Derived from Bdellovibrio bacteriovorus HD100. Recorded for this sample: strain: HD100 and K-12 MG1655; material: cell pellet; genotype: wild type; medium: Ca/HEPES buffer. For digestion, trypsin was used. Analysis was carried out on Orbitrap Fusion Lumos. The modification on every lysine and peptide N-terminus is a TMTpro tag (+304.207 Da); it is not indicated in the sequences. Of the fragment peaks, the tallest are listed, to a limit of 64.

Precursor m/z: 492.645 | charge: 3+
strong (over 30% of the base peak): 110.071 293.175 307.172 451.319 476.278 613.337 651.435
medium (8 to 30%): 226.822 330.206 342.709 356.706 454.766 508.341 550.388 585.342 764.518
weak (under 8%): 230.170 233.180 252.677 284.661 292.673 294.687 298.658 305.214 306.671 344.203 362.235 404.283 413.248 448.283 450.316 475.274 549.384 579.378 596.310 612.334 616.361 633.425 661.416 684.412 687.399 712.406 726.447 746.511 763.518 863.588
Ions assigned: 451.319: y1; 550.388: y2; 651.435: y3; 764.518: y4; 863.588: y5; 362.235: b1; 476.278: b2; 613.337: b3; 307.172: b3 2+; 712.406: b4; 356.706: b4 2+; 413.248: b5 2+; 633.425: y3-H2O; 746.511: y4-H2O; 596.310: b3-NH3; 298.658: b3-NH3 2+; 454.766: b6-H2O 2+; 448.283: a2; 585.342: a3; 684.412: a4; 110.071: imm. H; 305.214: whole tag
Likeliest peptide: GNHVLTVK (very high)
Modifications: only the fixed ones | Theoretical neutral mass: 1474.9117 Da | Share of listed intensity explained: 76% | Precursor neutral mass: 1474.913 Da | Residues whose order the peaks leave open: none